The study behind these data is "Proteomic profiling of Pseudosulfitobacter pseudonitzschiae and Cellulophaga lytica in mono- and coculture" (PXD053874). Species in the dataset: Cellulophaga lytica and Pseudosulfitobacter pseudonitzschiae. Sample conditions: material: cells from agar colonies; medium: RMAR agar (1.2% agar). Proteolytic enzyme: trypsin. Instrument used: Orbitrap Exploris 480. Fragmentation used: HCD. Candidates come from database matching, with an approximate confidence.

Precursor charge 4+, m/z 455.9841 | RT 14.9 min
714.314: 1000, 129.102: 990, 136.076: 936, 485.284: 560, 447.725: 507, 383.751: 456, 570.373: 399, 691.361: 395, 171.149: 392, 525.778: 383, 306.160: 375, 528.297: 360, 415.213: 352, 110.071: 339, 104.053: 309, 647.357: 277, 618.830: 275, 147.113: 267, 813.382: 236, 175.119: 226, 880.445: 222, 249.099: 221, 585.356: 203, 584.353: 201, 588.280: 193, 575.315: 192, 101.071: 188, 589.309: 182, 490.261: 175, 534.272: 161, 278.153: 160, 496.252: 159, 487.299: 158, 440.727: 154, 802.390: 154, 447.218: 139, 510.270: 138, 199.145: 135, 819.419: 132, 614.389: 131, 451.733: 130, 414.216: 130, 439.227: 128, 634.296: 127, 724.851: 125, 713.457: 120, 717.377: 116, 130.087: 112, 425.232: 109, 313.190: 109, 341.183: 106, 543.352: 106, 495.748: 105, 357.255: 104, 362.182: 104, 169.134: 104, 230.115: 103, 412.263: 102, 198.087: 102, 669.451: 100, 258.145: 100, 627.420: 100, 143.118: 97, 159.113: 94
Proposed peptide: IKHNGTYSTQYLHMK
Posterior probability: 0.90
Modified residues: none
Elemental formula: C81H125N23O23S
Calculated mass: 1819.9039 Da
Precursor mass error: +1.8 ppm
Backbone bonds with an ion: 6 of 14
From protein: Peptidase M23 (Celly_1080, F0REV4)
Location: 319-333
Measured neutral mass: 1819.907 Da
Ions assigned:
| m/z | ion |
|---|---|
| 147.113 | y1 |
| 278.153 | y2 |
| 415.213 | y3 |
| 528.297 | y4 |
| 691.361 | y5 |
| 819.419 | y6 |
| 129.102 | y1-H2O |
| 130.087 | y1-NH3 |
| 802.390 | y6-NH3 |
| 414.216 | YLH internal |
| 101.071 | immonium Q |
| 104.053 | immonium M |
| 110.071 | immonium H |
| 136.076 | immonium Y |